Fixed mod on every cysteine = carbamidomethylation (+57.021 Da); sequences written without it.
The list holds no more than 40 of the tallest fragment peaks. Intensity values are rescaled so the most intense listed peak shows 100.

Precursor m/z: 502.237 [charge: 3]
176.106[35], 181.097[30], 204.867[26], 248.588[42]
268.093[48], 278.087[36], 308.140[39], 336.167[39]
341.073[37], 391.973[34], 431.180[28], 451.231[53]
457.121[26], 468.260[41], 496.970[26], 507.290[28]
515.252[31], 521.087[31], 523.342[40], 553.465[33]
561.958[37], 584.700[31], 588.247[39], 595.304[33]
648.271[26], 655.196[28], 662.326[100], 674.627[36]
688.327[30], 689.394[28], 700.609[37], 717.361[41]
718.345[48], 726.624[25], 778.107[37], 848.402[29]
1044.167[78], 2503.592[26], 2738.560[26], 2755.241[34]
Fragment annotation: 515.252 -> y4; 662.326 -> y5 +F; 848.402 -> y7 +AD
Best match: DALATNAADFPDQR
Posterior probability: 60%
Alternative assignments: something unlisted 40%
Observed mass: 1503.689 Da

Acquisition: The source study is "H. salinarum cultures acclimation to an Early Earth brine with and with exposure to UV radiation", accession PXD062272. The biological material was derived from Halobacterium salinarum NRC-1. The sample: strain: NRC-1; material: cell envelope extract; extract: cell envelope proteins, tryptic digest. The enzyme used for digestion was trypsin. MS instrument: maXis.